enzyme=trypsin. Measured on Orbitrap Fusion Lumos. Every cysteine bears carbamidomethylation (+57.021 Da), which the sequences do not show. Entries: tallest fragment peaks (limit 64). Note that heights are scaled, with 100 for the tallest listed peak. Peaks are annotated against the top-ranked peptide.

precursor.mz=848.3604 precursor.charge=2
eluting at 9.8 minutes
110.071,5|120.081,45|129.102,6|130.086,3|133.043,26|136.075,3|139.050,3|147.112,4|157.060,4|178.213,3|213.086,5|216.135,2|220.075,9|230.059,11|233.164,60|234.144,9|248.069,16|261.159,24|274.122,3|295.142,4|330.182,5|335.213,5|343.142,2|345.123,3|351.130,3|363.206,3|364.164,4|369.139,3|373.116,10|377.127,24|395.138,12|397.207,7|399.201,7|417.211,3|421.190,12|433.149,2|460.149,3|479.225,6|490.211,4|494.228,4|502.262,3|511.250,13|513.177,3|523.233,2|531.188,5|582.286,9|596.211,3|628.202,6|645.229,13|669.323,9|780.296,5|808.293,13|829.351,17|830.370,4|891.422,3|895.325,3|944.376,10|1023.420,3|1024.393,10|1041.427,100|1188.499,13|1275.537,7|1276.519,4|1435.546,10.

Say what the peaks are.
120.081 (imm. F) | 129.102 (y1-H2O) | 130.086 (y1-NH3) | 133.043 (imm. C(cam)) | 136.075 (imm. Y) | 147.112 (y1) | 213.086 (int(PD)) | 216.135 (y2-H2O) | 220.075 (int(CS-CO)) | 230.059 (int(CS-H2O)) | 233.164 (a2) | 234.144 (y2) | 248.069 (int(CS)) | 261.159 (b2) | 274.122 (int(IC)) | 373.116 (int(PDC)) | 377.127 (int(CSF-H2O)) | 395.138 (int(CSF)) | 397.207 (y3) | 421.190 (b3) | 433.149 (int(CSAN)) | 460.149 (int(PDCS)) | 490.211 (b4-H2O) | 494.228 (y4-NH3) | 511.250 (y4) | 531.188 (int(PDCSA)) | 582.286 (y5) | 645.229 (int(PDCSAN)) | 669.323 (y6) | 829.351 (y7) | 944.376 (y8) | 1023.420 (y9-H2O) | 1024.393 (y9-NH3) | 1041.427 (y9) | 1188.499 (y10) | 1275.537 (y11) | 1435.546 (y12)

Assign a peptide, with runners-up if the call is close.
FICSFPDCSANYSK
Conf.: high, 99%